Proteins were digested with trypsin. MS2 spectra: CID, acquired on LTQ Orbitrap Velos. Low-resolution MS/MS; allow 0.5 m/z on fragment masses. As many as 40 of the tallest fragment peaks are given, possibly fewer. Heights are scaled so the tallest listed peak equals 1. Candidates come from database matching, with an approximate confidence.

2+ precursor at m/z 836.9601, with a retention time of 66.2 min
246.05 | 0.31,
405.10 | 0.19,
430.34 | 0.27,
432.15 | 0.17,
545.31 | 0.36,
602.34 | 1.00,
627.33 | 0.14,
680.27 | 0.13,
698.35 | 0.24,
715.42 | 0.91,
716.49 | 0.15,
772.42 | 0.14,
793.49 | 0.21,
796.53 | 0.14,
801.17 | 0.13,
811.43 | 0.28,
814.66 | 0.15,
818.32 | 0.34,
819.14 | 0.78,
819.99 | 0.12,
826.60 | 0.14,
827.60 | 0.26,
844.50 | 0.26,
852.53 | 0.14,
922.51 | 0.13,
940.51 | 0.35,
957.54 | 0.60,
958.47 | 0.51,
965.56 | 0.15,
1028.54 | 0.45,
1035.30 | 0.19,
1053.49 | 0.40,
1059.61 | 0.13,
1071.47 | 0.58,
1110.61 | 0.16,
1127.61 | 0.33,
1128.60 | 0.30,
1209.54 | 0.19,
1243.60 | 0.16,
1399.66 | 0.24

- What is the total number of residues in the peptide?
  16 residues.

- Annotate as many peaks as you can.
  y4 = 430.34, y5 +D = 545.31, y6 +G = 602.34, y7 +L = 715.42, y8 +E = 844.50, y9 +L = 957.54, y10 +A = 1028.54, y11 +V = 1127.61, b10 = 1071.47, b12 +GD = 1243.60, b14 +GV = 1399.66, b6-H2O = 627.33, b8-H2O = 811.43, b10-H2O = 1053.49, b7-H2O or y7-NH3 = 698.35, b9-H2O or y9-NH3 = 940.51, b11-H2O or y11-NH3 = 1110.61

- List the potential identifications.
  TLTTEVALELGDGVVR
Posterior probability: 99%
Other contenders: nothing close